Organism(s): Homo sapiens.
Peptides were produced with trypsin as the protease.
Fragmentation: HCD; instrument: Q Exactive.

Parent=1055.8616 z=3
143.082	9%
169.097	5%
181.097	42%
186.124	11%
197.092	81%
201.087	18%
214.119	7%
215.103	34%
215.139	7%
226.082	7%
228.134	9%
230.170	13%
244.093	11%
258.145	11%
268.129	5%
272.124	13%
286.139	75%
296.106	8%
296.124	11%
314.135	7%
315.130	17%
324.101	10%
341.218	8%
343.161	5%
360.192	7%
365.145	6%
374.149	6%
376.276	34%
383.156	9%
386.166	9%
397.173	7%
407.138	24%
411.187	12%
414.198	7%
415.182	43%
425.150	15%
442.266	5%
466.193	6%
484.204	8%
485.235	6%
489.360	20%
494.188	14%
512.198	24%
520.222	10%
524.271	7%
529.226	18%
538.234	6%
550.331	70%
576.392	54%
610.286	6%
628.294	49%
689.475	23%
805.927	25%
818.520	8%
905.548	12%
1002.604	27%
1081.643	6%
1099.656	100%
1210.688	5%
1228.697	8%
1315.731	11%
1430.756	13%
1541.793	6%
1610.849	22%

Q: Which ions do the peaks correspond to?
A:
ion	m/z
y_1 +K[TMT6plex]	376.276
y_2 +L	489.360
y_3 +S	576.392
y_4 +I	689.475
y_5 +E	818.520
y_6 +S	905.548
y_7 +P	1002.604
y_8 +P	1099.656
y_8²⁺	550.331
y_9 +E	1228.697
y_10 +S	1315.731
y_11 +D	1430.756
b_2 +[Acetyl]-TA	215.103
b_3 +A	286.139
b_4 +E	415.182
b_5 +N	529.226
b_6 +V	628.294
y_8-H2O	1081.643
y_9-H2O	1210.688
y_13-CH4SO	1610.849
b_2-H2O	197.092
b_3-H2O	268.129
b_4-H2O	397.173
b_5-NH3	512.198
b_6-H2O	610.286
a_3	258.145
internal AA	143.082
internal NV-CO	186.124
internal AE	201.087
internal NV	214.119
internal TL	215.139
internal EN-H2O	226.082
internal IN	228.134
internal EN	244.093
internal AAE	272.124
internal C[Carbamidomethyl]Y-CO	296.106
internal SEP-H2O	296.124
internal SEP	314.135
internal AEN	315.130
internal C[Carbamidomethyl]Y	324.101
internal LIN	341.218
internal ENV	343.161
internal NVC[Carbamidomethyl]	374.149
internal AAEN	386.166
internal C[Carbamidomethyl]YT-H2O	407.138
internal SEPP	411.187
internal AENV	414.198
internal C[Carbamidomethyl]YT	425.150
internal TLIN	442.266
internal PPSEI	524.271
internal C[Carbamidomethyl]YTL	538.234
cleaved tag	230.170

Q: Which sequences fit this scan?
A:
1. [Acetyl]-TAAENVC[Carbamidomethyl]YTLINVPM[Oxidation]DSEPPSEISLK[TMT6plex] [90%]

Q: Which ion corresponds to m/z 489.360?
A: Peak m/z 489.360 -> y_2: the last 2 residues (LK), charge 1+.

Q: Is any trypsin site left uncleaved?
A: Count: 0.

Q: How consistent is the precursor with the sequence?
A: Calculated m/z 1055.8560 implies an error of +5.4 ppm.

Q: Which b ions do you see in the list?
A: b2, b3, b4, b5 and b6.